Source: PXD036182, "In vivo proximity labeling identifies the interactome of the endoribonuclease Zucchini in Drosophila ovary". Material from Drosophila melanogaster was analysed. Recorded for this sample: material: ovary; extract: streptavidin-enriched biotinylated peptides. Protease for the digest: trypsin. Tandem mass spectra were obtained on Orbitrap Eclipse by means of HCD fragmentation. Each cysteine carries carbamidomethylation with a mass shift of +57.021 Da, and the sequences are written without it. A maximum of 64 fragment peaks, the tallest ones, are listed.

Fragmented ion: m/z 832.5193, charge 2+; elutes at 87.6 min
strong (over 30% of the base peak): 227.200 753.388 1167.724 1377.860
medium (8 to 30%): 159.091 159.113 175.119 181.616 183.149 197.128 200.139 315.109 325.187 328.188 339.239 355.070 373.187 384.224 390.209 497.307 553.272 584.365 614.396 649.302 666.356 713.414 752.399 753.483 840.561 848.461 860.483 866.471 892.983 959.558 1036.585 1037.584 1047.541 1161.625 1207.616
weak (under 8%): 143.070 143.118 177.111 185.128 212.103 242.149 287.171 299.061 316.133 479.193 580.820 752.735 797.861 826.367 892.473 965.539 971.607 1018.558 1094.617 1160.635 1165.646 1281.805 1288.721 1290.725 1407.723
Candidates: {"SAKPIPVMILGVLIGR": "almost certain, 99%"}
PTMs: none | Chemical formula: C77H138N20O18S | Theoretical neutral mass: 1663.0219 Da | Matched intensity: 35% | Cleavages seen: 8 of 15 | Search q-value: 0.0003 | Protein match: Solute carrier family 35 member B1 homolog (meigo, Q9VDD7) | Position in protein: 117-132
Peak assignments: 175.12 y1, 287.17 b3, 339.24 internal KPI, 384.22 b4, 497.31 b5, 584.37 y11++, 614.40 y6, 753.48 y14++, 840.56 y8, 971.61 y9, 1167.72 y11, 1377.86 y13